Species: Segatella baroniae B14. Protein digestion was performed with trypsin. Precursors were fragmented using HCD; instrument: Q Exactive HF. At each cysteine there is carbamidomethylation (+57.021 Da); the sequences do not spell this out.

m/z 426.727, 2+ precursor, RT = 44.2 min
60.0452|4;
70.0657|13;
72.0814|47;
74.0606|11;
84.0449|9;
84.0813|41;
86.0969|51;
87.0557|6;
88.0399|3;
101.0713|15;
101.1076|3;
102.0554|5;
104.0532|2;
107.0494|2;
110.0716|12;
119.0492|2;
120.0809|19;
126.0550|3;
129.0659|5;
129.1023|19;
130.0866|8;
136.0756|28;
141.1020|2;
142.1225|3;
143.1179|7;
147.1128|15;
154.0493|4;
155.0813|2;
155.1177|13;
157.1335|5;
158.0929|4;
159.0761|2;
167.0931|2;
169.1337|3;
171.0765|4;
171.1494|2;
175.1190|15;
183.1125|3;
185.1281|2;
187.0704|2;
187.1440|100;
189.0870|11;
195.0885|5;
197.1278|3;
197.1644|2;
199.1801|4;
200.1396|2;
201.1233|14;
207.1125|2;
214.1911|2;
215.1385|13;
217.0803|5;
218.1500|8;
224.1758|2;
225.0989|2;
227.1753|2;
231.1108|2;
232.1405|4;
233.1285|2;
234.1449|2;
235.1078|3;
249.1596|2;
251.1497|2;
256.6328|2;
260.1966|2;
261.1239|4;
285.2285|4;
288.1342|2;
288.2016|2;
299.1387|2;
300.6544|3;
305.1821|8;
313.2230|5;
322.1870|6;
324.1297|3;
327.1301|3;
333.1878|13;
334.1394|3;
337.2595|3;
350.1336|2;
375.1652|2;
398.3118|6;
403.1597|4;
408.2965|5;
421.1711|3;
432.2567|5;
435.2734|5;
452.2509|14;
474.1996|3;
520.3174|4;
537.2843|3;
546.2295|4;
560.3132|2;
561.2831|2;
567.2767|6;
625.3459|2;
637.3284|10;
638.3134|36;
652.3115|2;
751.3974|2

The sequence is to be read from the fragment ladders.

For the precursor at m/z 426.727 in charge state 2+, the neutral mass is 851.439 Da.

y-ion series, C-terminus onward, starting at 19.018 (water plus a proton):
y1 147.1128: +128.0950 = K
y2 218.1500: +71.0372 = A
y3 305.1821: +87.0321 = S
y4 452.2509: +147.0688 = F
y5 567.2767: +115.0258 = D
y6 638.3134: +71.0367 = A
y7 751.3974: +113.0840 = L/I
What is left from the last y ion to MH+: 101.05 = T

For the matched peptide, TLADFSAK, the calculated mass is 851.439 Da. Telling L from I takes more than these masses.

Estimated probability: 99%
Explained peaks: y1 +K (147.1128); y2 +A (218.1500); y3 +S (305.1821); y4 +F (452.2509); y5 +D (567.2767); y6 +A (638.3134); y7 +L (751.3974); b2 +TL (215.1385); y1-H2O (129.1023); y1-NH3 (130.0866); y2-H2O (200.1396); y2-NH3 (201.1233); b2-H2O (197.1278); a1 (74.0606); a2 (187.1440); internal ADF (334.1394); internal DFS (350.1336); internal ADFS (421.1711); imm. S (60.0452); imm. K-NH3 (84.0813); imm. L/I (86.0969); imm. D (88.0399); imm. K (101.1076); imm. F (120.0809)